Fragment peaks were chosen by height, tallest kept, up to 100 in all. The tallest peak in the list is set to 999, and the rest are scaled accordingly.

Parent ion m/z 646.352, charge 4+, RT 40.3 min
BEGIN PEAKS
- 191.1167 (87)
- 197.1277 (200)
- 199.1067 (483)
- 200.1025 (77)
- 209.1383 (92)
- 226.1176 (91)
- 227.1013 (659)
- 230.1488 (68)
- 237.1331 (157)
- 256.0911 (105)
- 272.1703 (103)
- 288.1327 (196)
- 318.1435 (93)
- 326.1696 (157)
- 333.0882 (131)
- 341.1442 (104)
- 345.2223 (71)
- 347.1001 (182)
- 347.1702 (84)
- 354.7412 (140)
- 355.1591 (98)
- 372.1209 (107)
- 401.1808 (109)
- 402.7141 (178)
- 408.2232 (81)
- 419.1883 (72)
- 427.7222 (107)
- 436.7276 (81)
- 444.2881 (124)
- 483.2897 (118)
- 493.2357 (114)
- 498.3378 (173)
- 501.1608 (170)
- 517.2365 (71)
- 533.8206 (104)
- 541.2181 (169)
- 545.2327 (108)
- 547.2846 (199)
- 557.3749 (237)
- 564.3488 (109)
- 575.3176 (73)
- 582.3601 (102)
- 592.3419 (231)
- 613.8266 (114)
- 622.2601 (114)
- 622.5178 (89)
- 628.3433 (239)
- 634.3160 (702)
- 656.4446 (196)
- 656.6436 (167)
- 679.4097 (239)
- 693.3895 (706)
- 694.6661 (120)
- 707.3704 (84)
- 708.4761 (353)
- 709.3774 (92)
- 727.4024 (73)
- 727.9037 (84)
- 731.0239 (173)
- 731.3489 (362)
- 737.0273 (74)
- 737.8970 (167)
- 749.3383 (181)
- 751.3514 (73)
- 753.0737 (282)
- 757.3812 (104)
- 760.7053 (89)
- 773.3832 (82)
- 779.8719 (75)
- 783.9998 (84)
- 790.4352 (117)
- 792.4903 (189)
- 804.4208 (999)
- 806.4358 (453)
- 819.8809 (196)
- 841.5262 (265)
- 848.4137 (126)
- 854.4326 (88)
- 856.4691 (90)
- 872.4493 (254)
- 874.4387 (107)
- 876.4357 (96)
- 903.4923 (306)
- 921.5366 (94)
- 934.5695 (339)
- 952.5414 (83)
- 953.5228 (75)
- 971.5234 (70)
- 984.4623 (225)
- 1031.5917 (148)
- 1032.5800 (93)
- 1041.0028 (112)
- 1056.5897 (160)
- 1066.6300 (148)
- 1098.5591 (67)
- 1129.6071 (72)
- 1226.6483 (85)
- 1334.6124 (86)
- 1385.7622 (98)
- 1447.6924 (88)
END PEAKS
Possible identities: {"VPEPGYTKVPEPGSIKVPDQGFIK": "fairly confident"}
Mods: none; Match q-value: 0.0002; Protein's organism: Homo sapiens; Neutral mass: 2581.379 Da; Stretches of unproven order: V1-P2, P4-K8, P10-E11, P12-I15, Q20-K24
Assignments: y7+ at 804.4208, y13++ at 693.3895, y15++ at 806.4358, y8+ at 903.4923, y21+++ at 753.0737, b8+ at 872.4493, y5+ at 592.3419, b2+ at 197.1277, PGYTK internal at 547.2846, y7++ at 402.7141, b3+ at 326.1696, y9+ at 1031.5917, PGSIK internal at 483.2897, PDQGF internal at 545.2327, b8-H2O++ at 427.7222, PDQ internal at 341.1442, PGSIKV internal at 582.3601, y13+ at 1385.7622, PGY internal at 318.1435, b8-H2O+ at 854.4326, y6+ at 707.3704, b8++ at 436.7276, y5-NH3+ at 575.3176, PGYT internal at 419.1883, b9+ at 971.5234

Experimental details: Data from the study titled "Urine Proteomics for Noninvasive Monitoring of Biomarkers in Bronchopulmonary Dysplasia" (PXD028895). Sample organism: Homo sapiens. Digestion of the proteins employed trypsin. Peptides were fragmented with HCD and the spectra were recorded on Q Exactive.